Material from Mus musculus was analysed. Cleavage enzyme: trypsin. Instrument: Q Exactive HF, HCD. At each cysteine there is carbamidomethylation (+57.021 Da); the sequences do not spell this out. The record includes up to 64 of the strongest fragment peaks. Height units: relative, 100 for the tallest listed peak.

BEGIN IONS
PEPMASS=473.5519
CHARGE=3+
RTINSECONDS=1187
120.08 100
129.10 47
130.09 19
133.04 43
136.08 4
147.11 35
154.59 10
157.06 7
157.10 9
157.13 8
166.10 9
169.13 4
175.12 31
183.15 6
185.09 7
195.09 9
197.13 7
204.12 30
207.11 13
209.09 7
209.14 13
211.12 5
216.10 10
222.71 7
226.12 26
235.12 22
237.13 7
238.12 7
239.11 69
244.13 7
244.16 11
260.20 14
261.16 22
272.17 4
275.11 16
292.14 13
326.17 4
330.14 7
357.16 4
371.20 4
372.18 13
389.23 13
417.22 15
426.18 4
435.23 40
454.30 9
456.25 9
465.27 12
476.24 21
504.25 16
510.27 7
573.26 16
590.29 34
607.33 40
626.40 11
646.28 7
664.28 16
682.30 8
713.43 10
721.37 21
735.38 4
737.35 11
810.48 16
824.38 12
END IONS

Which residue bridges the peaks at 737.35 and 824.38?
The gap comes to 87.03. The residue that fits is serine (S), residue mass 87.03.

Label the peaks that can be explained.
147.11 -> y1+ | 261.16 -> y2+ | 476.24 -> y4+ | 590.29 -> y5+ | 737.35 -> y6+ | 824.38 -> y7+ | 239.11 -> b2+ | 435.23 -> b4+ | 682.30 -> b6+ | 129.10 -> y1-H2O+ | 130.09 -> y1-NH3+ | 244.13 -> y2-NH3+ | 371.20 -> y3-H2O+ | 372.18 -> y3-NH3+ | 573.26 -> y5-NH3+ | 417.22 -> b4-H2O+ | 211.12 -> a2+ | 169.13 -> int PV-CO | 197.13 -> int PV | 216.10 -> int SQ | 330.14 -> int NSQ | 357.16 -> int PVC | 120.08 -> F immonium | 133.04 -> C(cam) immonium

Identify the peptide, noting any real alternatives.
HTPVCSFNSQNK (confidence 0.99)

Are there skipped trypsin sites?
Zero missed sites.

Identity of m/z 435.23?
mz=435.23; ion=b4+; description=the first 4 residues (HTPV), charge 1+